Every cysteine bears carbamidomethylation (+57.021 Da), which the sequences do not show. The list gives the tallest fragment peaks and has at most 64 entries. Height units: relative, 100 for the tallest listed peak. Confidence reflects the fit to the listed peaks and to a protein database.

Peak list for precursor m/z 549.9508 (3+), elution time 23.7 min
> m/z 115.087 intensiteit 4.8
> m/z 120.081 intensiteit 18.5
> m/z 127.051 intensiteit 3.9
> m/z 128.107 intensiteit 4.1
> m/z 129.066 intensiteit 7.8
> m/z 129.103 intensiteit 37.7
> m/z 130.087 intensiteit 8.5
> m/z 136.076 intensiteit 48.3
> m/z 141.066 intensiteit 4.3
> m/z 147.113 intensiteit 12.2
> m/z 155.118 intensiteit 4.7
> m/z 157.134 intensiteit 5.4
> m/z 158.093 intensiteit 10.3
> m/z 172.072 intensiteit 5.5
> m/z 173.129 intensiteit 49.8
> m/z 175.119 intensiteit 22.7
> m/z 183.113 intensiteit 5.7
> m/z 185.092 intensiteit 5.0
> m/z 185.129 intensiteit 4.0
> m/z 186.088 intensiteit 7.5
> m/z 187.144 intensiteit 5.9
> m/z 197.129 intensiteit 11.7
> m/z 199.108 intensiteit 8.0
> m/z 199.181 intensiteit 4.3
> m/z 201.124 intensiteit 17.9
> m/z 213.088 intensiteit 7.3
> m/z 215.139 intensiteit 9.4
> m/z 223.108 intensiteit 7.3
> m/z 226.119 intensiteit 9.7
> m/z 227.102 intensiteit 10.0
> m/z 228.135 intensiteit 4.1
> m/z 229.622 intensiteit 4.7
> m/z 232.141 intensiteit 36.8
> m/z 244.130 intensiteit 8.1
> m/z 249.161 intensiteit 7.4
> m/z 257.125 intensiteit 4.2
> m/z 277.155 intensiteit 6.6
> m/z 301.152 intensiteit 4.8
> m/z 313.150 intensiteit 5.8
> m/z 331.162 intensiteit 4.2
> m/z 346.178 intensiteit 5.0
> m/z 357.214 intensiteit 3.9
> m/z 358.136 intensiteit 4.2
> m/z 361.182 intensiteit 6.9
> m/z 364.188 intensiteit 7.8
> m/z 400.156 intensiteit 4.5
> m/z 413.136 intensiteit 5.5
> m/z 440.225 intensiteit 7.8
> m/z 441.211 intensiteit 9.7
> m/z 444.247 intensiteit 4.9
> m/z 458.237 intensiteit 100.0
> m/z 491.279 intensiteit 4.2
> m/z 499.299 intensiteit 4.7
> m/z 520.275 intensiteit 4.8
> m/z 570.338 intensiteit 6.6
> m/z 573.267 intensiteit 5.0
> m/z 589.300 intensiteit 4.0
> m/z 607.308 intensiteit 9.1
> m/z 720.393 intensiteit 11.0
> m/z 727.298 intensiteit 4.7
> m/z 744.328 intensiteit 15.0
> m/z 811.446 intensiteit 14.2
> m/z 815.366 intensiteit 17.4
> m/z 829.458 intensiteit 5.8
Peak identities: y(1) 175.119, y(2) 232.141, y(3) 361.182, y(4) 458.237, y(4)^2 229.622, y(5) 573.267, y(7) 744.328, y(8) 815.366, b(2) 244.130, b(3) 331.162, b(4) 444.247, b(5) 607.308, b(6) 720.393, y(1)-NH3 158.093, y(4)-H2O 440.225, y(4)-NH3 441.211, y(7)-NH3 727.298, b(2)-H2O 226.119, b(2)-NH3 227.102, b(3)-H2O 313.150, b(5)-H2O 589.300, internal-AG 129.066, internal-LA-CO 157.134, internal-GN 172.072, internal-SI-CO 173.129, internal-SI-H2O 183.113, internal-DP-CO 185.092, internal-LA 185.129, internal-SI 201.124, internal-DP 213.088, internal-IY-CO 249.161, internal-IY 277.155, internal-SIY-H2O 346.178, internal-AGND 358.136, internal-SIY 364.188, imm(Y) 136.076
Top hit: DKSIYLLAGNDPEGR, high, 99%
Modified residues: none; Elemental formula: C71H114N20O25; Theoretical neutral mass: 1646.8264 Da; Precursor error: +2.5 ppm; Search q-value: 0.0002; Protein match: Alanine--tRNA ligase, mitochondrial (ALA1, P40825); Taxon: Saccharomyces cerevisiae; Observed mass: 1646.831 Da; Order not fixed by the main ion series: D1-K2, G9-N10

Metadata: The sample comes from Saccharomyces cerevisiae. The sample: strain: BY4741; material: anti-HA immunoprecipitate of cell lysate; genotype: rub1 deletion expressing HA-tagged P. falciparum NEDD8; treatment: anti-HA immunoprecipitation; medium: YPD; extract: in-gel tryptic digest. Digestion was done with trypsin. Fragmentation: HCD; instrument: Q Exactive HF.